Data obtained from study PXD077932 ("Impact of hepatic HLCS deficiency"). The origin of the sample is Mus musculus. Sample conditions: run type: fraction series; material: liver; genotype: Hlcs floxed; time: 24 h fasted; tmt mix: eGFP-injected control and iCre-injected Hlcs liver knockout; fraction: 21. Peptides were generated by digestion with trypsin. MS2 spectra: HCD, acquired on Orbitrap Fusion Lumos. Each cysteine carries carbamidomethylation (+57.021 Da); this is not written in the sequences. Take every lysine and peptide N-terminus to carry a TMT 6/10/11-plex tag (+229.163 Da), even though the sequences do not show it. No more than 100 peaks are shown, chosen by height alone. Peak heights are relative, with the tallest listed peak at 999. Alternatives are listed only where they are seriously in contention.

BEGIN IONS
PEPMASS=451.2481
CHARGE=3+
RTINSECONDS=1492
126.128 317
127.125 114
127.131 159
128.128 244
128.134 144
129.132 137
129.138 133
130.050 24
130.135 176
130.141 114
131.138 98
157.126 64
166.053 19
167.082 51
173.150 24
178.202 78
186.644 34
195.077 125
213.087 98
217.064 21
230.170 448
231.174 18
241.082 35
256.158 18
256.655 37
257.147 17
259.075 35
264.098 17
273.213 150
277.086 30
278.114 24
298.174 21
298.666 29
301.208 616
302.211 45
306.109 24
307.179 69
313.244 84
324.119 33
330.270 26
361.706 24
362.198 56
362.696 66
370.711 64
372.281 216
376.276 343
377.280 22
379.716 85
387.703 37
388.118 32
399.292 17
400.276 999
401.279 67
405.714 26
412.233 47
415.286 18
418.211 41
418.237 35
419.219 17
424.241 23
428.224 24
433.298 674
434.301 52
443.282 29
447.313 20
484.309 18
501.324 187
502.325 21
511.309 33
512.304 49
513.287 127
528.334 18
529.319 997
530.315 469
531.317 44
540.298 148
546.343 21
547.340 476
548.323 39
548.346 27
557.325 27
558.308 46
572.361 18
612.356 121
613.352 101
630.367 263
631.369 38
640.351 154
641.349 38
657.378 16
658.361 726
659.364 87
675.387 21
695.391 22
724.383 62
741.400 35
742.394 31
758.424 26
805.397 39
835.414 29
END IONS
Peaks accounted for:
376.276  y1 +K
433.298  y2 +G
547.340  y3 +N
301.208  b1 +A
400.276  b2 +V
529.319  b3 +E
658.361  b4 +E
805.397  b5 +M[Oxidation]
415.286  y2-H2O
530.315  y3-NH3
511.309  b3-H2O
640.351  b4-H2O
741.400  b5-CH4SO
273.213  a1
372.281  a2
501.324  a3
630.367  a4
259.075  EM[Oxidation]-H2O internal
277.086  EM[Oxidation] internal
230.170  tag ion
126.128  reporter ion
127.125  reporter ion
127.131  reporter ion
128.128  reporter ion
128.134  reporter ion
129.132  reporter ion
129.138  reporter ion
130.135  reporter ion
130.141  reporter ion
131.138  reporter ion
231.174  tag ion isotope
302.211  b1 isotope
377.280  y1 isotope
401.279  b2 isotope
434.301  y2 isotope
502.325  a3 isotope
531.317  y3-NH3 isotope
548.346  y3 isotope
631.369  a4 isotope
641.349  b4-H2O isotope
659.364  b4 isotope
Candidate: AVEEM[Oxidation]NGK - firm, 99%
Modifications: oxidation on M5
Elemental formula: C51[13C]8H100N12[15N]2O19S
Theoretical neutral mass: 1350.7219 Da
Precursor error: +0.4 ppm
Cleavages seen: 7 of 7
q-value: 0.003
Neutral mass: 1350.722 Da